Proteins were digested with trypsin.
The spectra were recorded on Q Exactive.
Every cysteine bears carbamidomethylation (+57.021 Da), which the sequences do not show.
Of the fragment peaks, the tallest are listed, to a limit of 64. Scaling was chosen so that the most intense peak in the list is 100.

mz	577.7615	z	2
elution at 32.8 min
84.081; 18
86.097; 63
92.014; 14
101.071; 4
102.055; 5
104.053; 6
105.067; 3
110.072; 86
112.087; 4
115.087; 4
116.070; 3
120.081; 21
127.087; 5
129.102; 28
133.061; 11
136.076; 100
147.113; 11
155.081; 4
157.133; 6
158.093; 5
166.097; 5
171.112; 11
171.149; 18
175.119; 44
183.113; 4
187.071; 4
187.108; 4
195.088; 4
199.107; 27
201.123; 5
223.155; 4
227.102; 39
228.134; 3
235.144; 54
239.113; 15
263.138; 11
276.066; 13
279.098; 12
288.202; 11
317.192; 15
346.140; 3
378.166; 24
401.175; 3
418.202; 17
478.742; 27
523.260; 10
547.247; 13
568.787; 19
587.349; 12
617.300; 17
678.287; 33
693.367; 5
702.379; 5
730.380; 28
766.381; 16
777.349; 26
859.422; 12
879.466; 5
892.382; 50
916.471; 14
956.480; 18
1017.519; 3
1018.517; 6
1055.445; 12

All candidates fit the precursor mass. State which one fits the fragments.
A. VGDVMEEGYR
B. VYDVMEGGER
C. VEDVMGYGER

Selected: B, VYDVMEGGER. The matched b and y ions number 2 for A, 9 for B and 2 for C.

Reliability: very high
Annotation: 102.055 imm. E, 104.053 imm. M, 112.087 imm. R-NH3, 136.076 imm. Y, 158.093 y1-NH3, 175.119 y1, 235.144 a2, 263.138 b2, 378.166 b3, 401.175 y4-NH3, 418.202 y4, 547.247 y5, 678.287 y6, 777.349 y7, 892.382 y8, 1055.445 y9